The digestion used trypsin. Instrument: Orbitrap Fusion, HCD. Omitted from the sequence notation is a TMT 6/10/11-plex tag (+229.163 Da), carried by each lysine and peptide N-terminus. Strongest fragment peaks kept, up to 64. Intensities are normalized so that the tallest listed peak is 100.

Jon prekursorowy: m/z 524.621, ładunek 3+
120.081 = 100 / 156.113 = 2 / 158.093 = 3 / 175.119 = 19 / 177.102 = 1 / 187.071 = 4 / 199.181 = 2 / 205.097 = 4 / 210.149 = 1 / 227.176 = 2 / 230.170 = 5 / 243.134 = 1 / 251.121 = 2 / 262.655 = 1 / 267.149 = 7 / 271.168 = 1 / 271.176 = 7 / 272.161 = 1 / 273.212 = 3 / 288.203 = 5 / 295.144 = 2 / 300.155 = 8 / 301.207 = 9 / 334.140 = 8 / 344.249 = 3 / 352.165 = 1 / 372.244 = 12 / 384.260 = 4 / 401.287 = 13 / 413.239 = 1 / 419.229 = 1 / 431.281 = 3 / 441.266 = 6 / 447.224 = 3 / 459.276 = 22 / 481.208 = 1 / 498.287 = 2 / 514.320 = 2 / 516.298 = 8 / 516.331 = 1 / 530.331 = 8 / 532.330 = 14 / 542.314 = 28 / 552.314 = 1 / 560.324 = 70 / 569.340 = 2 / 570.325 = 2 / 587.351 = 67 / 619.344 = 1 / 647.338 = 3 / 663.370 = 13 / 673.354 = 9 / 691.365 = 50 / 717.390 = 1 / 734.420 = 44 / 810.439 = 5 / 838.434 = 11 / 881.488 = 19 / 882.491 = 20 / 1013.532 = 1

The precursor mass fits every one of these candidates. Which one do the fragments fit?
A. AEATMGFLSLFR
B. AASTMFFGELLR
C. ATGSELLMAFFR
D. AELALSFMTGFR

Best fit: B

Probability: 0.99
Annotated peaks: {"imm. F": 120.081, "y1-NH3": 158.093, "y1": 175.119, "int(FG-CO)": 177.102, "int(GE)": 187.071, "int(LL-CO)": 199.181, "int(FG)": 205.097, "int(LL)": 227.176, "whole tag": 230.170, "int(EL)": 243.134, "int(FF-CO)": 267.149, "y2-NH3": 271.176, "a1": 273.212, "y2": 288.203, "int(FF)": 295.144, "int(GEL)": 300.155, "b1": 301.207, "int(FGE)": 334.140, "a2": 344.249, "int(FFG)": 352.165, "b2": 372.244, "y3-NH3": 384.260, "y3": 401.287, "int(GELL)": 413.239, "a3": 431.281, "b3-H2O": 441.266, "int(FGEL)": 447.224, "b3": 459.276, "int(FFGE)": 481.208, "y4": 530.331, "a4": 532.330, "b4-H2O": 542.314, "b4": 560.324, "y5-H2O": 569.340, "y5-NH3": 570.325, "y5": 587.351, "a5": 663.370, "b5-H2O": 673.354, "b5": 691.365, "y6-NH3": 717.390, "y6": 734.420, "a6": 810.439, "b6": 838.434, "y7": 881.488, "y7 M+1": 882.491}